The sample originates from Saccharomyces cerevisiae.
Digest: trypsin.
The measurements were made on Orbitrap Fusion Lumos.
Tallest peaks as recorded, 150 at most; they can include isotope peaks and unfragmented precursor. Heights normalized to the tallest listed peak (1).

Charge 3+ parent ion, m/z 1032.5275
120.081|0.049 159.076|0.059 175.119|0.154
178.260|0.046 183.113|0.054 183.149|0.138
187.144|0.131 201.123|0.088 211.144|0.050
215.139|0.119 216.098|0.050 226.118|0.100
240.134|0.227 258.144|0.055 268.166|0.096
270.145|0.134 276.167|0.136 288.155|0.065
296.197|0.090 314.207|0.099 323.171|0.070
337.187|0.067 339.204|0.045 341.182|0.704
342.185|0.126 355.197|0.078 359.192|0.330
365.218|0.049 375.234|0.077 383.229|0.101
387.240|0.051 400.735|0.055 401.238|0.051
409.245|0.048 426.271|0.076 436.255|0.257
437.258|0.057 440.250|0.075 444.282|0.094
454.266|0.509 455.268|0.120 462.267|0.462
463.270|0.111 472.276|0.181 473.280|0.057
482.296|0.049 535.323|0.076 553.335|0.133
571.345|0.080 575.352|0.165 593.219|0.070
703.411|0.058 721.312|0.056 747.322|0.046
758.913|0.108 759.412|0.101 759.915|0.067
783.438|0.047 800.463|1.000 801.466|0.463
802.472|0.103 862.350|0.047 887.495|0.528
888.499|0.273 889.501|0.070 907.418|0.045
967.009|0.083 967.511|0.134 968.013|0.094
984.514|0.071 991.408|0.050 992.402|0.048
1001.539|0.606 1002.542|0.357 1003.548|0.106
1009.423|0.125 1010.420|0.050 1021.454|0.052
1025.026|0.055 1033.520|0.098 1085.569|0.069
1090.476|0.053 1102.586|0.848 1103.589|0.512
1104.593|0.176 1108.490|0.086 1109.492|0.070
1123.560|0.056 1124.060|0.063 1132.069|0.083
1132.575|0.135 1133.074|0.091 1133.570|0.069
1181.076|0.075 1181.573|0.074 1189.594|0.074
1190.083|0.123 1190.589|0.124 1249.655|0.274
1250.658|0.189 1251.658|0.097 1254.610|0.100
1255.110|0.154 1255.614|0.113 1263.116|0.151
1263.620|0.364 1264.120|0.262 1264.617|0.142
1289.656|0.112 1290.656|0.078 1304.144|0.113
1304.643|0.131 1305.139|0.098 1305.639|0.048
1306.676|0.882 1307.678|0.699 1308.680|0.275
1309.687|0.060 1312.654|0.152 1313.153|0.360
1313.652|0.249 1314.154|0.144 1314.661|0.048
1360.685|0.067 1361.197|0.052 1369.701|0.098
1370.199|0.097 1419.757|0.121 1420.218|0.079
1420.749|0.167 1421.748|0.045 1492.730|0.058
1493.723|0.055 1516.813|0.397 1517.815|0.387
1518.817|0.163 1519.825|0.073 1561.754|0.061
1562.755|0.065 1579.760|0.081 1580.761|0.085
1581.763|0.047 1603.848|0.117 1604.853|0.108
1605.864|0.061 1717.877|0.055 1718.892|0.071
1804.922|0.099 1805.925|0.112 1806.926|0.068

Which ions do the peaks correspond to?
y1 +R 175.119, y2 +T 276.167, y3 +V 375.234, y4 +S 462.267, y5 +I 575.352, y6 +Q 703.411, y7 +P 800.463, y7^2+ 400.735, y8 +S 887.495, y9 +N 1001.539, y10 +T 1102.586, y11 +F 1249.655, y12 +G 1306.676, y13 +I 1419.757, y14 +P 1516.813, y14^2+ 758.913, y15 +S 1603.848, y16 +N 1717.877, y17 +S 1804.922, y18^2+ +K 967.009, y21^2+ +NTD 1132.069, y22^2+ +D 1189.594, y23^2+ +F 1263.116, y24^2+ +V 1312.654, b2 +AS 159.076, b3 +V 258.144, b4 +T 359.192, b5 +I 472.276, b6 +V 571.345, b14 1492.730, b15 +S 1579.760, y7-NH3 783.438, y9-NH3 984.514, y10-NH3 1085.569, y12-NH3 1289.656, y21-NH3^2+ 1123.560, y22-NH3^2+ 1181.076, y23-NH3^2+ 1254.610, y24-NH3^2+ 1304.144, b3-H2O 240.134, b4-H2O 341.182, b5-H2O 454.266, b6-H2O 553.335, b13-H2O 1360.685, b15-H2O 1561.754, a5 444.282, int(VT-H2O) 183.113, int(PI-CO) 183.149, int(TI-CO) 187.144, int(VT) 201.123, int(PI) 211.144, int(TI) 215.139, int(NT) 216.098, int(PQ) 226.118, int(PIG) 268.166, int(SVT-H2O) 270.145, int(SVT) 288.155, int(VTI-H2O) 296.197, int(VTI) 314.207, int(PQI) 339.204, int(SPIG) 355.197, int(SVTI) 401.238, Imm-F 120.081, b4-H2O M+1 342.185, b5-H2O M+1 455.268, y4 M+1 463.270, b5 M+1 473.280, y14^2+ M+1 759.412, y14^2+ M+2 759.915, y7 M+1 801.466, y7 M+2 802.472, y8 M+1 888.499, y8 M+2 889.501, y18^2+ M+1 967.511, y18^2+ M+2 968.013, y9 M+1 1002.542, y9 M+2 1003.548, y10 M+1 1103.589, y10 M+2 1104.593, y21-NH3^2+ M+1 1124.060, y21^2+ M+1 1132.575, y21^2+ M+2 1133.074, y21^2+ M+3 1133.570, y22-NH3^2+ M+1 1181.573, y11 M+1 1250.658, y11 M+2 1251.658, y23-NH3^2+ M+1 1255.110, y23-NH3^2+ M+2 1255.614, y23^2+ M+1 1263.620, y23^2+ M+2 1264.120, y23^2+ M+3 1264.617, y12-NH3 M+1 1290.656, y24-NH3^2+ M+1 1304.643, y24-NH3^2+ M+2 1305.139, y24-NH3^2+ M+3 1305.639, y12 M+1 1307.678, y12 M+2 1308.680, y12 M+3 1309.687, y24^2+ M+1 1313.153, y24^2+ M+2 1313.652, y24^2+ M+3 1314.154, y13 M+1 1420.749, y13 M+2 1421.748, b14 M+1 1493.723, y14 M+1 1517.815, y14 M+2 1518.817, y14 M+3 1519.825, b15-H2O M+1 1562.755, b15 M+1 1580.761, b15 M+2 1581.763, y15 M+1 1604.853, y15 M+2 1605.864, y16 M+1 1718.892, y17 M+1 1805.925, y17 M+2 1806.926

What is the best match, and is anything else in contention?
1. ASVTIVFDNTDKSNSPIGFTNSPQISVTR: 99%

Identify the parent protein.
Structural maintenance of chromosomes protein 2 (SMC2, P38989), residues 77 to 105.

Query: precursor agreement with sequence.
Using the theoretical m/z of 1032.5263, one obtains an error of +1.2 ppm.

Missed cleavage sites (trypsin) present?
Uncut after K12; total 1.

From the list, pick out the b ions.
b2, b3, b4, b5, b6, b14 and b15.